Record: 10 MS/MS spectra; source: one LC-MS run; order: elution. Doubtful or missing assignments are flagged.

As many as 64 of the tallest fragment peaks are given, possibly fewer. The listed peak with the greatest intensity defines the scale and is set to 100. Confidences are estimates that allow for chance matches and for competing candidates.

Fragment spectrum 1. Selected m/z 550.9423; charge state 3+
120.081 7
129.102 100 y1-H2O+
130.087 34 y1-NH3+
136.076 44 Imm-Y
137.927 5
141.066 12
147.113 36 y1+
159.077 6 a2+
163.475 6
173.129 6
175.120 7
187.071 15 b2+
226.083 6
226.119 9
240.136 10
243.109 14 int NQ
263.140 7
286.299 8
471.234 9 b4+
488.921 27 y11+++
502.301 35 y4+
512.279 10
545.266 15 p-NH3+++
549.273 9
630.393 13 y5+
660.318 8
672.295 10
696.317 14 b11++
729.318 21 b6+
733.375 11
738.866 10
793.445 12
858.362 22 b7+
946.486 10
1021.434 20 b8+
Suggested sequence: AN[+0.9840]QREEEYKNQIK
ID confidence: highly likely, 95%
Observed mass: 1649.805 Da
Stretches of unproven order: A1-N2, Q3-R4, N10-Q11

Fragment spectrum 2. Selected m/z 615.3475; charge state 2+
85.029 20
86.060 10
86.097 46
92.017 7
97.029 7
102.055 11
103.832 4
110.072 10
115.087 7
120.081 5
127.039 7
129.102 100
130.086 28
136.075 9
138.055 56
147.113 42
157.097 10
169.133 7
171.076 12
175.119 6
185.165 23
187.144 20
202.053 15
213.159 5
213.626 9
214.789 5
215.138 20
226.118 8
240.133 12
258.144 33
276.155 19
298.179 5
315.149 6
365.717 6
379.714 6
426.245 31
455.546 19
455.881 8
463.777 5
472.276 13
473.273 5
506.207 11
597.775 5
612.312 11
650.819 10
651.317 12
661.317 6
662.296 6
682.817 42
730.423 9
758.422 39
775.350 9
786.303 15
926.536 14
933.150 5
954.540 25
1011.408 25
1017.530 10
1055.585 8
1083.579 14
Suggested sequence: no confident match
Observed mass: 1228.680 Da

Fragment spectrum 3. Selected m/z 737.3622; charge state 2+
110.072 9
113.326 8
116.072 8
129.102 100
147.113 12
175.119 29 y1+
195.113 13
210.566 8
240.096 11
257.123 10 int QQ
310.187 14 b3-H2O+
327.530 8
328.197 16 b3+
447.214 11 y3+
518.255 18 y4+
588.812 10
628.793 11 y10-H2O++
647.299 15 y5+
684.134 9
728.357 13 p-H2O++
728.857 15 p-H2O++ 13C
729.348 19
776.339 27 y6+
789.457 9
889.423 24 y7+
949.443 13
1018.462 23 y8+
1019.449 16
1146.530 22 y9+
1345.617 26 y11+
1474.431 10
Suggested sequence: KAQQELEEAE[+14.0157]ER
ID confidence: about even, 45%
Close rivals: KAQQELEEAEE[+14.0157]R - about even, 45%
Observed mass: 1472.710 Da

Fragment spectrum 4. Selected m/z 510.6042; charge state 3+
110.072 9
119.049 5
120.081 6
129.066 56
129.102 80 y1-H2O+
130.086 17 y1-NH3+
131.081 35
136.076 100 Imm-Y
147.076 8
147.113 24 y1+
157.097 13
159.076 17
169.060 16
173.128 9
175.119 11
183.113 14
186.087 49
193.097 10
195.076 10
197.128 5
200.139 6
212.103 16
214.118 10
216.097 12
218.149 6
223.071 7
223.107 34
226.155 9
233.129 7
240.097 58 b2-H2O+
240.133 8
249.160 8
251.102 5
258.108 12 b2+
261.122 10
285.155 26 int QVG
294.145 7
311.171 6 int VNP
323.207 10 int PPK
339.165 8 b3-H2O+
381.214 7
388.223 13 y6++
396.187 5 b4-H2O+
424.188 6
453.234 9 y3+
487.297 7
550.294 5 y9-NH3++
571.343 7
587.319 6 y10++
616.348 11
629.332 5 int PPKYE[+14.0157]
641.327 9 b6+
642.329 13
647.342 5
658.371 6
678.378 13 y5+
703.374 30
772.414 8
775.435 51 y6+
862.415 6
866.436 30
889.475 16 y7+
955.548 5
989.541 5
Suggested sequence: EQVGQVNPPKYE[+14.0157]K
ID confidence: highly likely, 85%
Observed mass: 1528.791 Da
Stretches of unproven order: E1-Q2, G4-V6, P9-K10, Y11-E12

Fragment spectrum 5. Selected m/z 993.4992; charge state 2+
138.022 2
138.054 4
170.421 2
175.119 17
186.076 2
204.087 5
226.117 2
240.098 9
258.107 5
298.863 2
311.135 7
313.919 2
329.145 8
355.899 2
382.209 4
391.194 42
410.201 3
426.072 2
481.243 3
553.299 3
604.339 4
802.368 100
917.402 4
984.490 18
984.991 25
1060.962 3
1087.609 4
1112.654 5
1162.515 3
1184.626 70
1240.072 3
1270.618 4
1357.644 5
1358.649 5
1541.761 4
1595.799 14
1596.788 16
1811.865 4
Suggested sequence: not identified
Observed mass: 1984.984 Da

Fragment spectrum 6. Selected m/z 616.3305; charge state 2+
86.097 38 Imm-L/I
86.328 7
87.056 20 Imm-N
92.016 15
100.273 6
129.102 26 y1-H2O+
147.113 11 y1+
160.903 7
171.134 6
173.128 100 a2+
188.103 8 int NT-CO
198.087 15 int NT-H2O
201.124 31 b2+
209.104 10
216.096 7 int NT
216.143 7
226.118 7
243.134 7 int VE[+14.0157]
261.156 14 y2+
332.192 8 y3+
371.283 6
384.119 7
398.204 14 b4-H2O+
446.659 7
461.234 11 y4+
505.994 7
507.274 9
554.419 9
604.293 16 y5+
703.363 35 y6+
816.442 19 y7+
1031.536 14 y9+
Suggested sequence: SLNTIVE[+14.0157]EANK
ID confidence: highly likely, 85%
Observed mass: 1230.646 Da
Stretches of unproven order: S1-L2, N3-T4

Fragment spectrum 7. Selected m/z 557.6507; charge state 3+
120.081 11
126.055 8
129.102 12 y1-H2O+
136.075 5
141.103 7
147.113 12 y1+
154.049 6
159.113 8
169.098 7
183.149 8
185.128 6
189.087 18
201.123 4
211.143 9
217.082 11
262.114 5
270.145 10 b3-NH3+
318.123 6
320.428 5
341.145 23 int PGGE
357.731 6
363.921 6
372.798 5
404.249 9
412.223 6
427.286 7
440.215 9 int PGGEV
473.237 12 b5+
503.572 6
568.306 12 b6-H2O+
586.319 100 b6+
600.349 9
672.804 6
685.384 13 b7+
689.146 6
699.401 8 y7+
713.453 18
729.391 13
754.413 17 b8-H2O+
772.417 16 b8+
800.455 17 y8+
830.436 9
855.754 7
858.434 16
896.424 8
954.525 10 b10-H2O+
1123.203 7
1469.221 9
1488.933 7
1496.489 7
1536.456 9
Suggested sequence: GTKGD[+14.0157]IVSVTLPGGEVK
ID confidence: less likely, 30%
Close rivals: GTK[+14.0157]GDIVSVTLPGGEVK - less likely, 5%
Observed mass: 1669.930 Da

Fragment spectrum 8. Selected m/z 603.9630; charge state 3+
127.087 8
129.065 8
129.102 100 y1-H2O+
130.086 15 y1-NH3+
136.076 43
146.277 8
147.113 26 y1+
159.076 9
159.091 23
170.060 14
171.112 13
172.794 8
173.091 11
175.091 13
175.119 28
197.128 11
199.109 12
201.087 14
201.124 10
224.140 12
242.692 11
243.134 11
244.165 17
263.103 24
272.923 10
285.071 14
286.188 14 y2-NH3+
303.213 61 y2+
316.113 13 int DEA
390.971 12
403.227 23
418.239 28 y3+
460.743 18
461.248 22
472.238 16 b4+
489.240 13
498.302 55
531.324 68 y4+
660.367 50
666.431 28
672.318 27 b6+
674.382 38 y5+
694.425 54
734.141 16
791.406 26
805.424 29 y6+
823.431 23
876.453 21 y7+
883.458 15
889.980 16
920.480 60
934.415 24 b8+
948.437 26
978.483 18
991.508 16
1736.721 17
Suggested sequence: KEVDEAFDAME[+14.0157]IDRK
ID confidence: highly likely, 85%
Observed mass: 1808.867 Da
Stretches of unproven order: K1-D4, E5-A6, F7-D8

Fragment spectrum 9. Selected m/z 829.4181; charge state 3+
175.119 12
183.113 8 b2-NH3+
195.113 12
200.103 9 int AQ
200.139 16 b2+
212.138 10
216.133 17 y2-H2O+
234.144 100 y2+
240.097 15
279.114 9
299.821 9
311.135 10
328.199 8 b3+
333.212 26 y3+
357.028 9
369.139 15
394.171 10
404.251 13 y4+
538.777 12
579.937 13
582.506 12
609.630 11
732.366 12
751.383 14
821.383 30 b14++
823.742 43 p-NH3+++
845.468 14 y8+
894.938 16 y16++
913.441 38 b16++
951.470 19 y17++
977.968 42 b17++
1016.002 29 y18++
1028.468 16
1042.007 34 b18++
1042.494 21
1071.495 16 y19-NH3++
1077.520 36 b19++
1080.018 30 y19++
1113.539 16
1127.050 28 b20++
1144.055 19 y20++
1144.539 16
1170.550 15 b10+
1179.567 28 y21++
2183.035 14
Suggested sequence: KAQQELEEAE[+14.0157]ERADLAEQAVSK
ID confidence: less likely, 25%
Close rivals: KAQQELE[+14.0157]EAEERADLAEQAVSK - less likely, 25%; KAQQELEE[+14.0157]AEERADLAEQAVSK - less likely, 25%; KAQQELEEAEE[+14.0157]RADLAEQAVSK - less likely, 10%
Observed mass: 2485.232 Da

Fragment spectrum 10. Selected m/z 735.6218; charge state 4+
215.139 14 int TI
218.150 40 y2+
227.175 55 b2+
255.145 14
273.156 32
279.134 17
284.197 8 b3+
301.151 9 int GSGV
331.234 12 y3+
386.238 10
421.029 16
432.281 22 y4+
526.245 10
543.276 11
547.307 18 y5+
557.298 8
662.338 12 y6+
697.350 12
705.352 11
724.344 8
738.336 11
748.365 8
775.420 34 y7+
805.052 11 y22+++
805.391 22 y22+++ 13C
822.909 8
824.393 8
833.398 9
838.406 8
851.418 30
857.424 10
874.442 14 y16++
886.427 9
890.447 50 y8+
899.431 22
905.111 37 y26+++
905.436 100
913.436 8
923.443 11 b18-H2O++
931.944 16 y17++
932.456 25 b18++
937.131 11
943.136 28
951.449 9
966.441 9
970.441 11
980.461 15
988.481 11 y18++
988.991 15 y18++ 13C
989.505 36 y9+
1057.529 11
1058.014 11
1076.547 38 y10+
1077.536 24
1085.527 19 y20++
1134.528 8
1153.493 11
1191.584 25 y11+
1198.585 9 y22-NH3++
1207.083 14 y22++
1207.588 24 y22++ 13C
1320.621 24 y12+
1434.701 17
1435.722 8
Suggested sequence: ILGSGVGWGHIN[+0.9840]GEKLEDSVDLDDTIAK
ID confidence: almost certain, 98%
Observed mass: 2938.458 Da
Stretches of unproven order: S4-V6, G7-W8, G9-H10, G13-L16, A27-K28

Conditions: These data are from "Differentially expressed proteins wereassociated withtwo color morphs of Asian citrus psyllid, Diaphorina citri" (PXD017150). The sample derives from Diaphorina citri. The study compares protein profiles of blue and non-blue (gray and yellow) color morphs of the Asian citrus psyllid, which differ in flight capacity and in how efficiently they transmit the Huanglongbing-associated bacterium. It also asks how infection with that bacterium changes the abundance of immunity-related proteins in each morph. Proteolysis was carried out with trypsin. The instrument used was Q Exactive.